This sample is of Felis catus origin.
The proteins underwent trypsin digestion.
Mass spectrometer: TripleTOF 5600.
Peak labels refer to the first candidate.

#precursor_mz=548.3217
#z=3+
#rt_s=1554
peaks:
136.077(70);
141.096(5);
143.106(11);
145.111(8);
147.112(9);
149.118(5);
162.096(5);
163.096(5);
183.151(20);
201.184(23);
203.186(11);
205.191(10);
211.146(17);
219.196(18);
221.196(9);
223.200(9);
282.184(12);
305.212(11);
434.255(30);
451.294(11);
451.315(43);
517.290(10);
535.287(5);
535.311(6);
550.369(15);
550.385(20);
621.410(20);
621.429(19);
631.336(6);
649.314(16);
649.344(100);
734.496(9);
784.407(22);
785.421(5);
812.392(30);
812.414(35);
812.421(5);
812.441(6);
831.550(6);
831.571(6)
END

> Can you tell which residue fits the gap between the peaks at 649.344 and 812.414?
Gap: 163.070 | Match: tyrosine (Y) | Residue mass: 163.063

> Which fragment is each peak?
y1 (451.315) | y2 (550.385) | y3 (621.429) | y4 (734.496) | y5 (831.550) | b1 (434.255) | b2 (535.311) | b3 (649.344) | b4 (812.414) | b2-H2O (517.290) | b3-H2O (631.336) | a4 (784.407) | imm Y (136.077) | cleaved tag (305.212)

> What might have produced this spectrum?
{"[+304.2054]-ETNYPLAVK[+304.2054]": "99%"}

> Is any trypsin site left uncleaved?
The peptide contains none.

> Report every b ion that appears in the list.
b1, b2, b3 and b4.